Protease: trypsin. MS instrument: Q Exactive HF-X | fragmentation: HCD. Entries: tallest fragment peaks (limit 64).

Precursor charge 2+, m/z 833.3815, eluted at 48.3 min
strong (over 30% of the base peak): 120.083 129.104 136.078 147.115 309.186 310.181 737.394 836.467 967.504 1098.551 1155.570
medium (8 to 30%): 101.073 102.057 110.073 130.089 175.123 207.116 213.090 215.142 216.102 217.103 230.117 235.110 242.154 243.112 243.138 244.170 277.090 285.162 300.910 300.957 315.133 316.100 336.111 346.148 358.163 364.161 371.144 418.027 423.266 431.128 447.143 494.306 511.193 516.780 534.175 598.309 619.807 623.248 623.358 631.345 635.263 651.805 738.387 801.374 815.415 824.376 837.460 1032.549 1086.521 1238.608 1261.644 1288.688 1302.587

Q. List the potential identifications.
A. FSEM(ox)GMMVNEAIYK (99%)

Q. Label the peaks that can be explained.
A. {"102.057": "E immonium", "120.083": "F immonium", "129.104": "y1-H2O", "130.089": "y1-NH3", "136.078": "Y immonium", "147.115": "y1", "207.116": "a2", "217.103": "b2-H2O", "235.110": "b2", "277.090": "internal-EM(ox)", "310.181": "y2", "315.133": "internal-NEA", "336.111": "internal-M(ox)GM", "346.148": "b3-H2O", "364.161": "b3", "423.266": "y3", "494.306": "y4", "511.193": "b4", "619.807": "y11-CH4SO++", "623.358": "y5", "635.263": "b6-CH4SO", "651.805": "y11++", "737.394": "y6", "824.376": "precursor-H2O++", "836.467": "y7", "967.504": "y8", "1098.551": "y9", "1155.570": "y10", "1238.608": "y11-CH4SO"}

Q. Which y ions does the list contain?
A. y1, y2, y3, y4, y5, y6, y7, y8, y9, y10 and y11.

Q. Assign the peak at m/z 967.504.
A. What appears at m/z 967.504 is y8, namely the last 8 residues (MVNEAIYK), charge 1+.

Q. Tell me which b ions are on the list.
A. b2, b3 and b4.

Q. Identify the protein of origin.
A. Phosphate-specific transport system accessory protein PhoU (phoU, A0A2R7ZYM6, Carnobacterium divergens), residues 16 to 29; it is shared, with other genes numbering 1.